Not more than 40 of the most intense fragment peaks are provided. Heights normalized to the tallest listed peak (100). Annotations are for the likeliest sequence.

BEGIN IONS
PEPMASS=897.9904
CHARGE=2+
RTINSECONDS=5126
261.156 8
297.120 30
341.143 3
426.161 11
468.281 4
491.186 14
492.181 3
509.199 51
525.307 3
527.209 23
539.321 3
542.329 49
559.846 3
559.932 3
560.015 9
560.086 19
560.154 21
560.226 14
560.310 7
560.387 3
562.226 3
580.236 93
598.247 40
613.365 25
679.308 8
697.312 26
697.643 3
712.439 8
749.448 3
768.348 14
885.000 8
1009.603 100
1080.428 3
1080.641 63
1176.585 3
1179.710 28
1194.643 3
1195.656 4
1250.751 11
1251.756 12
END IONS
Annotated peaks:
m/z 261.156: y2
m/z 542.329: y5
m/z 613.365: y6
m/z 712.439: y7
m/z 1009.603: y10
m/z 1080.641: y11
m/z 1179.710: y12
m/z 1250.751: y13
m/z 525.307: y5-17
m/z 297.120: b3-17
m/z 426.161: b4-17
m/z 527.209: b5-17
m/z 598.247: b6-17
m/z 697.312: b7-17
m/z 768.348: b8-17
m/z 468.281: int PSLVA
m/z 1251.756: y13 iso1
Suggested sequence: QGQETAVAPSLVAPALNK with an M+1 precursor (possible, 50%); alternatively Q[Deamidated]GQETAVAPSLVAPALNK (possible, 40%)

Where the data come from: Origin (species): Homo sapiens. Sample conditions: strain: NB4; material: cells; medium: RPMI-1640; method: label-free nanoLC-MS/MS, Q Exactive, Top10 HCD. The proteins had been digested by trypsin. Peptides were fragmented with HCD.